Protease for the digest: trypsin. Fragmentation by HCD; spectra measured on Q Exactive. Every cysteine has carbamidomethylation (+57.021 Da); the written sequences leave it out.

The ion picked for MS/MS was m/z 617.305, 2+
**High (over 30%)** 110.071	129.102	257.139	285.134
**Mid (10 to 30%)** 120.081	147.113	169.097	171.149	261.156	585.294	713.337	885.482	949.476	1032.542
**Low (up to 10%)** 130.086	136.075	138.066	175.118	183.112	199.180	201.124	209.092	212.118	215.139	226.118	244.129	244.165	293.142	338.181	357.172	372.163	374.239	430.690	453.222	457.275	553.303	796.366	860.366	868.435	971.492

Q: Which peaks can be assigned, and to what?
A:
mz,ion
110.071,immonium H
285.134,b2
257.139,a2
129.102,y1-H2O
885.482,y8-CH4SO
147.113,y1
261.156,y2
949.476,y8
713.337,b6
120.081,immonium F
1032.542,y9-CH4SO
130.086,y1-NH3
357.172,b6 2+
860.366,b7
374.239,y3
453.222,b4-H2O
430.690,b7 2+
244.129,y2-NH3
457.275,y4-CH4SO
293.142,b5 2+
372.163,b3

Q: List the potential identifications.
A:
1. HFSVNQM[Oxidation]INK (confidence 99%)

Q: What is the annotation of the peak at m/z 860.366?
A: m/z 860.366 is assigned as b7, that is, the first 7 residues (HFSVNQM), charge 1+.

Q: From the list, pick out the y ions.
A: y1, y2, y3 and y8.

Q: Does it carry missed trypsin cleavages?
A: The peptide contains none.

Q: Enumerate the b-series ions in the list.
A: b2, b3, b5, b6 and b7.